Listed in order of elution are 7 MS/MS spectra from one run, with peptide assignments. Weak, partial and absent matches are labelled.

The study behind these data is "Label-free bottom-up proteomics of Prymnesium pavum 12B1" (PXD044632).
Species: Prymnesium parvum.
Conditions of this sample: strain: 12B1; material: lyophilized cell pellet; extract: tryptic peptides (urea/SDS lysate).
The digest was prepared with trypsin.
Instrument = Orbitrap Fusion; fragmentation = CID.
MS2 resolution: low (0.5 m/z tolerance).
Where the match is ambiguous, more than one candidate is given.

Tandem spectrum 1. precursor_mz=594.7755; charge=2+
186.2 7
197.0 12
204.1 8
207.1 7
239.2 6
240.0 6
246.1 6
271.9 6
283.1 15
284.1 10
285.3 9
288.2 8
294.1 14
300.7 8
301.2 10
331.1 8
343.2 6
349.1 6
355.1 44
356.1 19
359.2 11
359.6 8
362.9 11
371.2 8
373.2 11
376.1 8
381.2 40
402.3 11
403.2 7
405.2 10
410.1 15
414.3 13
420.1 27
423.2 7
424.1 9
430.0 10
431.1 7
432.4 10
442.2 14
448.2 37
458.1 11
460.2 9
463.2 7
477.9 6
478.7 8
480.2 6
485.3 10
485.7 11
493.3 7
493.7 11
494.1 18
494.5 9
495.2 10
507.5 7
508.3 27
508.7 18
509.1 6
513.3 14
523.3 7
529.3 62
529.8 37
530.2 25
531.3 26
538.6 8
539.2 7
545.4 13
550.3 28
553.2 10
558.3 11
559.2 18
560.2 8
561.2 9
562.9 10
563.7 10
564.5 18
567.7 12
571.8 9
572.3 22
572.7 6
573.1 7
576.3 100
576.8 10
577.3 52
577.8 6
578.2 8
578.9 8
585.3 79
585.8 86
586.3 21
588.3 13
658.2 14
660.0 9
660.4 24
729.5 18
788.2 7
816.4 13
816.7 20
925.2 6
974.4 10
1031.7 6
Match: VDSASAEPEQR
Confidence: high, 95%
Could also be: n/a
Interpreted peaks: 585.8 (parent-H2O++) | 529.3 (y4) | 531.3 (b6) | 660.4 (b7) | 816.7 (y7) | 729.5 (y6) | 442.2 (b5-H2O) | 513.3 (b6-H2O) | 658.2 (y5) | 545.4 (y10++) | 414.3 (y3-H2O) | 373.2 (b4) | 974.4 (y9) | 432.4 (y3) | 460.2 (b5)

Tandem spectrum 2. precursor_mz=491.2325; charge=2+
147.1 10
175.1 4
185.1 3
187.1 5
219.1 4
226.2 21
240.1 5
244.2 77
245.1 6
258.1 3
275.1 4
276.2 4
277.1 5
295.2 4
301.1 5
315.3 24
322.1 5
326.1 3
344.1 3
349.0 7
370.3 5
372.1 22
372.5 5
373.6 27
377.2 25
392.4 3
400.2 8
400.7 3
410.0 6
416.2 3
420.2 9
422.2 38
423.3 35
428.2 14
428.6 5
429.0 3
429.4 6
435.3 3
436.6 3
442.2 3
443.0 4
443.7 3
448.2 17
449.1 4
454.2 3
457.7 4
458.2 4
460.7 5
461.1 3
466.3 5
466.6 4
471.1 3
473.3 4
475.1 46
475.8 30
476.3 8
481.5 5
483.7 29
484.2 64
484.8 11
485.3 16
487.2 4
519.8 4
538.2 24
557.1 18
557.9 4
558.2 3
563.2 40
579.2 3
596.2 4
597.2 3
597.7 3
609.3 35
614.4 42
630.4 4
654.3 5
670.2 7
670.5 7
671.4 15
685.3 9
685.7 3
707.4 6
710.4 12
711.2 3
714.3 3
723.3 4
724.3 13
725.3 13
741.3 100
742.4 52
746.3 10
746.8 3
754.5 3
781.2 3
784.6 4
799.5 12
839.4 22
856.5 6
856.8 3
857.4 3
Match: no reliable match

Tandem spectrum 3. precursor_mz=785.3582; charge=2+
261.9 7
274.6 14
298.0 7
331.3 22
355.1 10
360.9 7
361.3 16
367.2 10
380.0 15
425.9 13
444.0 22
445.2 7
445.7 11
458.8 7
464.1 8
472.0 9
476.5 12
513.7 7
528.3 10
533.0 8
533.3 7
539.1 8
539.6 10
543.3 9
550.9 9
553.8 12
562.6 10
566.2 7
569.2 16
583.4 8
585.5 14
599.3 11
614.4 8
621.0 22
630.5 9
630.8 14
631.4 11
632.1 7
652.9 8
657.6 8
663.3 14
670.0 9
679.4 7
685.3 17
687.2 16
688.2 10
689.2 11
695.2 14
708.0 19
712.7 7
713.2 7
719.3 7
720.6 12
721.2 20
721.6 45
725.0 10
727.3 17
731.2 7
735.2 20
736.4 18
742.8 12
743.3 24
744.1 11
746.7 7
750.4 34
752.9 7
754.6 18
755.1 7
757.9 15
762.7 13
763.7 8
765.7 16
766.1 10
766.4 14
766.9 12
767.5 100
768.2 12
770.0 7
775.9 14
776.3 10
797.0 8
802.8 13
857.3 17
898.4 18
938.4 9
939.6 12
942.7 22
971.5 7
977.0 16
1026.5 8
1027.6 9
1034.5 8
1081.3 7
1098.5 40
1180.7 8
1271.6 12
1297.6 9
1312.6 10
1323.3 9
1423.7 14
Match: GEADVAEANNGPNPSK
Confidence: high, 90%
Could also be: n/a
Interpreted peaks: 1098.5 (y11) | 743.3 (b8) | 331.3 (y3) | 898.4 (y9) | 857.3 (b9) | 1423.7 (b15) | 744.1 (b8 13C) | 599.3 (y6) | 1312.6 (y13) | 355.1 (b4-H2O) | 776.3 (parent-H2O++) | 1027.6 (y10) | 472.0 (b5) | 543.3 (b6) | 445.2 (y4) | 971.5 (b10) | 713.2 (y7)

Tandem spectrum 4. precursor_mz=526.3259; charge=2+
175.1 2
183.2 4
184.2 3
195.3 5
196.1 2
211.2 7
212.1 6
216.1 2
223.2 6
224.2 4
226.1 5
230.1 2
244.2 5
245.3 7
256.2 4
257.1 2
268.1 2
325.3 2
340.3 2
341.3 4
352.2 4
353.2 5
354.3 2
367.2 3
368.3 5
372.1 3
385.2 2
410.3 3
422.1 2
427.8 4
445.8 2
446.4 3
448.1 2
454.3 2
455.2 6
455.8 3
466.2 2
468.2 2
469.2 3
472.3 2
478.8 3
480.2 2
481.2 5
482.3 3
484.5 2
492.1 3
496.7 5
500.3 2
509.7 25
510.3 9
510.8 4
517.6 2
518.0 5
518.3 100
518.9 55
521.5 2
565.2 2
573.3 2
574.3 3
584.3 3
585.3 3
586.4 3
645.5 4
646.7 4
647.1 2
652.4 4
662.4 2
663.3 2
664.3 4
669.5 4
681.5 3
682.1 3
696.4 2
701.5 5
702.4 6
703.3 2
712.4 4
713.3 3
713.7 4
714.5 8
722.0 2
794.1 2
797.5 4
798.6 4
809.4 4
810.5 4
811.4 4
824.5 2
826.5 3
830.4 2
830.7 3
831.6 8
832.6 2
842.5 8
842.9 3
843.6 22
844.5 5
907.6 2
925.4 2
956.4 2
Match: unidentified

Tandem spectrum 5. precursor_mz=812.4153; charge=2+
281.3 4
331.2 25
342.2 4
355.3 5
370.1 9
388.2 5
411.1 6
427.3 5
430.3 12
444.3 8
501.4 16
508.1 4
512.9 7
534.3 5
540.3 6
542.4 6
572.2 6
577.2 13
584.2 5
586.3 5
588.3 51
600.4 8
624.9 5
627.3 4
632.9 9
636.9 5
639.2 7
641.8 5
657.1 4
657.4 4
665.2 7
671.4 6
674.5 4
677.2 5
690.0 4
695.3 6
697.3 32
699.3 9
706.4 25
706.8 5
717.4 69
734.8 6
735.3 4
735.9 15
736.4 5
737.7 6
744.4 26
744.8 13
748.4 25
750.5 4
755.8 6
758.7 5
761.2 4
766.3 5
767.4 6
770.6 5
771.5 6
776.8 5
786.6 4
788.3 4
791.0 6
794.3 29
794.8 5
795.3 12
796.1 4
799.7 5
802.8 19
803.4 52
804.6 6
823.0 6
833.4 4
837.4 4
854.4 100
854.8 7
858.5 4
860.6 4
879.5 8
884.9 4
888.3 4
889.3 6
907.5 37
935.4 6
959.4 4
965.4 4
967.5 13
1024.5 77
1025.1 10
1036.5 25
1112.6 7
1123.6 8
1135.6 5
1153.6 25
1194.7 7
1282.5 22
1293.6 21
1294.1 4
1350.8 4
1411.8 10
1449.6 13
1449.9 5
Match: none found

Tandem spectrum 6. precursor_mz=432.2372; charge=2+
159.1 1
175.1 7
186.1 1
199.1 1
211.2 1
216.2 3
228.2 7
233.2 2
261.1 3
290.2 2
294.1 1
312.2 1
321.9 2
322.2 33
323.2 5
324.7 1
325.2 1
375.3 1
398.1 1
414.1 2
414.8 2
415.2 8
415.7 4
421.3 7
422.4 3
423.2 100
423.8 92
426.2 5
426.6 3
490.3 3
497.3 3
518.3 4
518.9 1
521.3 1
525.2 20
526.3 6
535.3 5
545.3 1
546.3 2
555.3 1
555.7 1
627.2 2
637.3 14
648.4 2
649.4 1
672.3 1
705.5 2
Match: QSLNVFR
Confidence: high, 90%
Could also be: n/a
Interpreted peaks: 423.2 (parent-H2O++) | 322.2 (y2) | 525.2 (b5-NH3) | 415.2 (a4) | 175.1 (y1) | 421.3 (y3) | 526.3 (b5-NH3 13C) | 426.2 (b4-NH3) | 535.3 (y4) | 518.3 (y4-NH3) | 216.2 (b2) | 648.4 (y5)

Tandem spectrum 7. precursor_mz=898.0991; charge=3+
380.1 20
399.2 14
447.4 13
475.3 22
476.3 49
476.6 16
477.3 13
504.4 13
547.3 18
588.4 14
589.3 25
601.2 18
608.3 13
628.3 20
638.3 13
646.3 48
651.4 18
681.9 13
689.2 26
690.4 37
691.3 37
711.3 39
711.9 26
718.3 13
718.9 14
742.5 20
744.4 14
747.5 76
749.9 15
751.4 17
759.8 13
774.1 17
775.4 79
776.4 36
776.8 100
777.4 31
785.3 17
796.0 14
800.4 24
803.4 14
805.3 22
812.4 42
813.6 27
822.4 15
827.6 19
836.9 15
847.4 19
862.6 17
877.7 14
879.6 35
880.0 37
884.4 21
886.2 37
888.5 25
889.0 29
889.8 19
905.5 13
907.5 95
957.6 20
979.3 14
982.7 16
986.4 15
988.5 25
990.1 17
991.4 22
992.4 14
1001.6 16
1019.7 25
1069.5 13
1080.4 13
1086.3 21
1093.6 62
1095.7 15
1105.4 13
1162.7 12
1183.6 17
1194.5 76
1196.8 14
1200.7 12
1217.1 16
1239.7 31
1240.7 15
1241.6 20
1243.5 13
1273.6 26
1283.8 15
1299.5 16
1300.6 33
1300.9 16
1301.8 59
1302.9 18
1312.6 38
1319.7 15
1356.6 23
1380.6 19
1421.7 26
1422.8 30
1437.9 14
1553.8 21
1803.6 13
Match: none found